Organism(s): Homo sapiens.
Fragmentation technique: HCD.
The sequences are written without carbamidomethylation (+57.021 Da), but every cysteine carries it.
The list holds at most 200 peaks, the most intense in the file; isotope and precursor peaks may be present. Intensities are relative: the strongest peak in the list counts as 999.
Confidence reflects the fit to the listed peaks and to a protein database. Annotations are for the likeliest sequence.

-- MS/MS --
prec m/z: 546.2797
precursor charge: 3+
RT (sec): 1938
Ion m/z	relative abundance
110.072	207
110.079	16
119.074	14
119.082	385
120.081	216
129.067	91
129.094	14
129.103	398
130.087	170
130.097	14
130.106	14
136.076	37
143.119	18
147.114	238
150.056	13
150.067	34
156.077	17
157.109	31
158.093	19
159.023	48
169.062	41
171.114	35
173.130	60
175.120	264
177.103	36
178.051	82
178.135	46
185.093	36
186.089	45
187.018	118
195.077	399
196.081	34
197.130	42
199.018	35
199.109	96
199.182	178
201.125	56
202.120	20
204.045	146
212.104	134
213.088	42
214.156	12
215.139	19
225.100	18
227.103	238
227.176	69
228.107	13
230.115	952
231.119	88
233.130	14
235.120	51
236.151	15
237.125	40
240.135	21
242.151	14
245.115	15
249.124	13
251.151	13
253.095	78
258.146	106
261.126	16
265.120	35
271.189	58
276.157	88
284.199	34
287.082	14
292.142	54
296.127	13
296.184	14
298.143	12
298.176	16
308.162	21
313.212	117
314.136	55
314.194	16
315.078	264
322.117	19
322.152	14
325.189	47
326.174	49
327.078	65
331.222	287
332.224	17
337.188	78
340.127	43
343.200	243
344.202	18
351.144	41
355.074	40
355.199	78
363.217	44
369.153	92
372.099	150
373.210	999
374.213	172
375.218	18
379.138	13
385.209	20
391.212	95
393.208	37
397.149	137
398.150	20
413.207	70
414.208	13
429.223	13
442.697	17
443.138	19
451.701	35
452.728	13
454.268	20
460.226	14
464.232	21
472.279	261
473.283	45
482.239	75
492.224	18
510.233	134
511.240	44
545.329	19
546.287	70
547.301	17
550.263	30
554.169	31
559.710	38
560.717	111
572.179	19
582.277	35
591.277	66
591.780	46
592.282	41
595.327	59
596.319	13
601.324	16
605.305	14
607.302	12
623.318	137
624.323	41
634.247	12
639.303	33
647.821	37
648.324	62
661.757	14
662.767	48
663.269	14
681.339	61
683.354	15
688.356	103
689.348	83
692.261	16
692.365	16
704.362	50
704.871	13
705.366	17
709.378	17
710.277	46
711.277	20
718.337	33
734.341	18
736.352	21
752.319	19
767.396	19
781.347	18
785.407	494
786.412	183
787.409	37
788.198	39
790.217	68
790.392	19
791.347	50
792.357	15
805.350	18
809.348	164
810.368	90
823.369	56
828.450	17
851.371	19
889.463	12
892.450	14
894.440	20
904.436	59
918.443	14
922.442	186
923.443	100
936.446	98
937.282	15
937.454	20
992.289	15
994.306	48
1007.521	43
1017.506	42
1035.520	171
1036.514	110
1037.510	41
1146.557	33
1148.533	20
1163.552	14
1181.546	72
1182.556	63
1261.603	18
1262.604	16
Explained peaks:
| m/z | ion |
|---|---|
| 147.114 | y1 |
| 276.157 | y2 |
| 373.210 | y3 |
| 472.279 | y4 |
| 601.324 | y5 |
| 688.356 | y6 |
| 785.407 | y7 |
| 393.208 | y7^2+ |
| 1181.546 | y11 |
| 591.277 | y11^2+ |
| 647.821 | y12^2+ |
| 704.362 | y13^2+ |
| 230.115 | b2 |
| 343.200 | b3 |
| 681.339 | b13^2+ |
| 129.103 | y1-18 |
| 130.087 | y1-17 |
| 258.146 | y2-18 |
| 355.199 | y3-18 |
| 454.268 | y4-18 |
| 767.396 | y7-18 |
| 452.728 | y8-18^2+ |
| 582.277 | y11-18^2+ |
| 639.303 | y12-17^2+ |
| 212.104 | b2-18 |
| 213.088 | b2-17 |
| 325.189 | b3-18 |
| 326.174 | b3-17 |
| 1148.533 | b11-17 |
| 202.120 | a2 |
| 284.199 | internal-LLG |
| 296.127 | internal-PSE-18 |
| 314.136 | internal-PSE |
| 322.117 | internal-SDH-18 |
| 322.152 | internal-HPS |
| 340.127 | internal-SDH |
| 397.149 | internal-GSDH |
| 413.207 | internal-PSEV |
| 110.072 | immonium H |
| 130.106 | y1-18 isotope |
| 231.119 | b2 isotope |
| 344.202 | b3 isotope |
| 374.213 | y3 isotope |
| 375.218 | y3 2nd isotope |
| 398.150 | internal-GSDH isotope |
| 414.208 | internal-PSEV isotope |
| 473.283 | y4 isotope |
| 591.780 | y11^2+ isotope |
| 592.282 | y11^2+ 2nd isotope |
| 786.412 | y7 isotope |
| 787.409 | y7 2nd isotope |
| 1182.556 | y11 isotope |
Proposed peptide: TQLLGSDHPSEVPEK
Match confidence: 99%
Bonds covered: 10 of 14
Protein: Zinc finger FYVE domain-containing protein 1 (ZFYVE1, Q9HBF4)
Residues: 324-338
Taxon: Homo sapiens
Neutral mass: 1635.817 Da